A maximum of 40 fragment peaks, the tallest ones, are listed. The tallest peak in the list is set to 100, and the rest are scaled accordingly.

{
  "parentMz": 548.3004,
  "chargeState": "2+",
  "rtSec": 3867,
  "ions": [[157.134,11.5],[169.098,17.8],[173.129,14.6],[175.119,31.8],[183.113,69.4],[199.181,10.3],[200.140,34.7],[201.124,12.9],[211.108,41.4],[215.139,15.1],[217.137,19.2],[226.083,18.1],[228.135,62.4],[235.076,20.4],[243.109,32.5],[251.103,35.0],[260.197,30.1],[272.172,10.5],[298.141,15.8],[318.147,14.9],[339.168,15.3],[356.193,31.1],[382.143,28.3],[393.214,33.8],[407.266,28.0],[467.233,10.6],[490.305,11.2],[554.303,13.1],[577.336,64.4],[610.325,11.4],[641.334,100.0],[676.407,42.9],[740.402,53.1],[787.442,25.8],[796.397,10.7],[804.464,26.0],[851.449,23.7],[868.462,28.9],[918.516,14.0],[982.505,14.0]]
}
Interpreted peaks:
200.140  a2
211.108  b2-NH3
228.135  b2
235.076  internal SM[Oxidation]
243.109  internal NQ
260.197  y2
339.168  b3-NH3
356.193  b3
382.143  internal SM[Oxidation]F
407.266  y3
490.305  y4-CH4SO
554.303  y4
577.336  y5-CH4SO
641.334  y5
676.407  y6-CH4SO
740.402  y6
804.464  y7-CH4SO
868.462  y7
982.505  y8
Candidates:
1. LNQVSM[Oxidation]FIK	secure
Modified residues: oxidation on M6; Formula: C49H82N12O14S; Precursor mass error: +6.2 ppm; Explained intensity: 61%; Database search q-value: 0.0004; Observed mass: 1094.586 Da; Order taken from the database: I8-K9

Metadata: The enzyme used for digestion was trypsin. The experiment used Q Exactive as its mass spectrometer.